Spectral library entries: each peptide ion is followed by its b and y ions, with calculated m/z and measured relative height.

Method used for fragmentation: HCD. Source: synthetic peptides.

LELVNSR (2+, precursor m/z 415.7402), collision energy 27
175.1190 ... 36 y1
238.1348 ... 7 y4^2
243.1339 ... 418 b2
262.1510 ... 35 y2
294.6768 ... 19 y5^2
356.2180 ... 52 b3
376.1939 ... 203 y3
455.2864 ... 3 b4
475.2623 ... 324 y4
588.3464 ... 999 y5
717.3890 ... 274 y6

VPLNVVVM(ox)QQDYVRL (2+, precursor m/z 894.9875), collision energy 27
197.1284 ... 406 b2
288.2030 ... 306 y2
310.2125 ... 186 b3
387.2714 ... 129 y3
424.2554 ... 959 b4
523.3239 ... 999 b5
534.7607 ... 10 y8^2
550.3348 ... 278 y4
584.2950 ... 26 y9^2
622.3923 ... 567 b6
633.8292 ... 32 y10^2
665.3617 ... 180 y5
683.3634 ... 14 y11^2
721.4607 ... 216 b7
740.3848 ... 37 y12^2
793.4203 ... 177 y6
796.9269 ... 37 y13^2
829.4402 ... 169 b14^2
845.4532 ... 705 y14^2
868.4961 ... 65 b8
921.4789 ... 271 y7
996.5547 ... 39 b9
1068.5143 ... 445 y8
1124.6133 ... 32 b10
1167.5826 ... 699 y9
1239.6401 ... 48 b11
1266.6511 ... 750 y10
1365.7195 ... 185 y11
1402.7035 ... 30 b12
1479.7625 ... 256 y12
1501.7720 ... 38 b13
1592.8464 ... 137 y13
1689.8993 ... 15 y14

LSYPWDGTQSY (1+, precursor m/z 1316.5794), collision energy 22
397.1718 ... 7 y3
461.2395 ... 10 b4
555.2409 ... 12 y5
647.3188 ... 39 b5
670.2679 ... 61 y6
762.3457 ... 155 b6
819.3672 ... 29 b7
856.3472 ... 15 y7
920.4149 ... 78 b8
953.4000 ... 999 y8
1048.4734 ... 166 b9
1116.4633 ... 280 y9
1135.5055 ... 120 b10
1203.4952 ... 16 y10

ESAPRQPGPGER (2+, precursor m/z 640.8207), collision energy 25
175.1190 ... 231 y1
458.2358 ... 32 y4
489.2436 ... 47 b10^2
497.2649 ... 60 y9^2
532.7834 ... 69 y10^2
541.2729 ... 73 b5
576.2994 ... 999 y11^2
612.3100 ... 146 y6
669.3315 ... 108 b6
740.3686 ... 86 y7
823.4057 ... 36 b8
1106.5225 ... 233 b11

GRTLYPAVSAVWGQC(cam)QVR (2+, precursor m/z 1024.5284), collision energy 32
175.1190 ... 563 y1
214.1299 ... 178 b2
274.1874 ... 62 y2
315.1775 ... 95 b3
402.2459 ... 84 y3
428.2616 ... 103 b4
591.3250 ... 422 b5
651.3537 ... 54 b12^2
747.3566 ... 167 y6
759.4148 ... 85 b7
858.4832 ... 153 b8
933.4360 ... 262 y7
1032.5044 ... 89 y8
1103.5415 ... 97 y9
1115.6207 ... 343 b11
1190.5735 ... 405 y10
1289.6420 ... 107 y11
1301.7001 ... 146 b12
1360.6791 ... 124 y12
1457.7318 ... 999 y13
1486.7802 ... 85 b14
1620.7952 ... 184 y14
1733.8792 ... 107 y15
1834.9269 ... 75 y16
1873.9377 ... 114 b17

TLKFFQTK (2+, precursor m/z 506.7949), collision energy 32
147.1128 ... 114 y1
215.1390 ... 188 b2
248.1605 ... 193 y2
343.2340 ... 28 b3
376.2191 ... 103 y3
383.2183 ... 5 b6^2
399.7291 ... 535 y6^2
456.2711 ... 125 y7^2
490.3024 ... 89 b4
523.2875 ... 322 y4
637.3708 ... 29 b5
670.3559 ... 999 y5
765.4294 ... 40 b6
798.4509 ... 997 y6
866.4771 ... 14 b7
911.5349 ... 36 y7

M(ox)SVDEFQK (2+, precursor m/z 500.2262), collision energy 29
147.1128 ... 459 y1
235.0747 ... 267 b2
275.1714 ... 163 y2
334.1431 ... 162 b3
422.2398 ... 325 y3
551.2824 ... 229 y4
666.3093 ... 999 y5
765.3777 ... 470 y6
852.4098 ... 350 y7

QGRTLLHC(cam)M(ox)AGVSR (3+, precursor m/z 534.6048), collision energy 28
175.1190 ... 151 y1
262.1510 ... 93 y2
398.6757 ... 655 y7^2
403.7352 ... 778 b7^2
418.2408 ... 286 y4
467.2051 ... 581 y8^2
483.7505 ... 505 b8^2
489.2780 ... 484 y5
523.7471 ... 184 y9^2
556.3202 ... 193 b5
557.2682 ... 369 b9^2
592.7868 ... 183 b10^2
621.2975 ... 79 b11^2
630.8130 ... 155 y11^2
636.3134 ... 394 y6
669.4042 ... 999 b6
714.3477 ... 139 b13^2
737.3743 ... 116 y13^2
796.3440 ... 640 y7
806.4631 ... 362 b7
933.4030 ... 78 y8

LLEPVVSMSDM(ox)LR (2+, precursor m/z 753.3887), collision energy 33
175.1190 ... 99 y1
227.1754 ... 885 b2
288.2030 ... 33 y2
356.2180 ... 146 b3
384.6726 ... 6 y6^2
435.2384 ... 108 y3
453.2708 ... 28 b4
477.7228 ... 17 y8^2
550.2654 ... 68 y4
552.3392 ... 41 b5
575.7834 ... 395 y10^2
637.2974 ... 279 y5
640.3047 ... 11 y11^2
651.4076 ... 25 b6
768.3379 ... 253 y6
855.3699 ... 999 y7
954.4383 ... 719 y8
1053.5067 ... 161 y9
1150.5594 ... 695 y10
1279.6021 ... 118 y11
1392.6862 ... 9 y12